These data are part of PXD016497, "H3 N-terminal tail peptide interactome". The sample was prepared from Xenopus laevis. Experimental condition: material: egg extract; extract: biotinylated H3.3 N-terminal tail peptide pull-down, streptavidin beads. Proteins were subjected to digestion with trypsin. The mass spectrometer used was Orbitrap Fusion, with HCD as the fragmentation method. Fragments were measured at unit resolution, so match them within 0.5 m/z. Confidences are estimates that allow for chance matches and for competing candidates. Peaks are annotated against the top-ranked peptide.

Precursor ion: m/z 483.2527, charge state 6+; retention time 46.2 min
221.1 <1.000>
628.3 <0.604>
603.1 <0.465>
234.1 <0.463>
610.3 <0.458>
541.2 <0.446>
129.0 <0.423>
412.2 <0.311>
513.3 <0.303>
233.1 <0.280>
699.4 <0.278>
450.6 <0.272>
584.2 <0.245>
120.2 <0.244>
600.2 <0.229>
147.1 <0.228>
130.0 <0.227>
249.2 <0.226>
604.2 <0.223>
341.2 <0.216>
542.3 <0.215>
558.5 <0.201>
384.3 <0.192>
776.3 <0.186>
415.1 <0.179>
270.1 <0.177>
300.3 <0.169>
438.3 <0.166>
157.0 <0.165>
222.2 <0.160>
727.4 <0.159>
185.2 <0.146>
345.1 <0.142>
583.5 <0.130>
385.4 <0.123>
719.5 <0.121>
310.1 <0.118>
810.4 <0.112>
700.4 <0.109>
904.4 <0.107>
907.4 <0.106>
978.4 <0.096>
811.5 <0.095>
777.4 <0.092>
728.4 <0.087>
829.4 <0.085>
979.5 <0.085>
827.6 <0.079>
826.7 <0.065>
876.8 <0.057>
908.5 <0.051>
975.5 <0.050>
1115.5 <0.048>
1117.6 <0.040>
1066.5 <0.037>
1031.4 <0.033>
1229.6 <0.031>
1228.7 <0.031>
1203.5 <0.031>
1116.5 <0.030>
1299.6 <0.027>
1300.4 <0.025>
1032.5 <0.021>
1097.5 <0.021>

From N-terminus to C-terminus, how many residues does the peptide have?
Residues: 27.

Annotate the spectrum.
ion	m/z
b6	628.3
y17^3	603.1
y2	234.1
b6-H2O	610.3
b5	541.2
a1 or y1-H2O	129.0
b4	412.2
y14^3 or a5	513.3
a7	699.4
y16^3	584.2
y1	147.1
b3	341.2
b5 isotope	542.3
y10^2	558.5
y7	776.3
b2	270.1
b7	727.4
y3-H2O	345.1
b8-H2O	810.4
y8	907.4
y9	978.4
y7 isotope	777.4
b7 isotope	728.4
y15^2	826.7
y8 isotope	908.5
b9	975.5
y10	1115.5
a11	1117.6
y11	1228.7
y10 isotope	1116.5
y12	1299.6
y12 isotope	1300.4
y10-H2O	1097.5

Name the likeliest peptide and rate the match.
#1 RLAAESVTFIGPDTHAIHAMGDKIESK - 0.99